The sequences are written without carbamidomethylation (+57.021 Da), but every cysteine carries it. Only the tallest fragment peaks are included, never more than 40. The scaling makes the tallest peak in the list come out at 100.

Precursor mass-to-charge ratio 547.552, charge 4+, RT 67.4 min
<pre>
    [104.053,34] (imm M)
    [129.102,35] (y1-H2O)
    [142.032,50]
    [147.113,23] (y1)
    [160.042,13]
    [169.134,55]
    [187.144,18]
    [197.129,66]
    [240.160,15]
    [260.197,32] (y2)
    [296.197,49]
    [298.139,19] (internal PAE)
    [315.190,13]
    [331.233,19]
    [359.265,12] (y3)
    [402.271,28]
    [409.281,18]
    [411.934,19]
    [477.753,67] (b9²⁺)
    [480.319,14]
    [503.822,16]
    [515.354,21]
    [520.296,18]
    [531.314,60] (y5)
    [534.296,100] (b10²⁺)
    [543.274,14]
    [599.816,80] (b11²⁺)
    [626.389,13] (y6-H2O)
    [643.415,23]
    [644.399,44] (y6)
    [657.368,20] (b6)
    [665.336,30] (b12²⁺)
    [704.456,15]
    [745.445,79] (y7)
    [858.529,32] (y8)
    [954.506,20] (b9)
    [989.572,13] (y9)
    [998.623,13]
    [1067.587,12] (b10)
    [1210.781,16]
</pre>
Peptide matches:
1. RKGDLSPAELMMLTIGDVIK, probability 0.99
Modifications: none
Chemical formula: C95H167N25O29S2
Share of listed intensity explained: 58%
Bond coverage: 11 of 19
Protein's organism: Homo sapiens
Neutral mass: 2186.179 Da
Order not fixed by the main ion series: R1-S6, P7-E9, G16-D17

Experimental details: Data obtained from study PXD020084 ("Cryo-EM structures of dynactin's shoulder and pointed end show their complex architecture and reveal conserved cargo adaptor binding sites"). Material from Homo sapiens was analysed. Structural study of the dynactin complex combining cryo-EM with crosslinking mass spectrometry to build models of the shoulder and pointed end. Purified dynactin was crosslinked with BS3, digested, and crosslinked peptides were enriched by strong cation exchange and size exclusion chromatography fractionation before LC-MS/MS; crosslinks support subunit assignment. Sample conditions: run type: fraction series; material: purified dynactin complex from brain; treatment: BS3 crosslinking; dose: 1.5 mM BS3; time: 2 hours crosslinking at 4 °C; extract: peptide size exclusion crosslink enrichment; fraction: SEC fraction 10. Peptides were generated by digestion with trypsin. Which instrument? Orbitrap Fusion Lumos.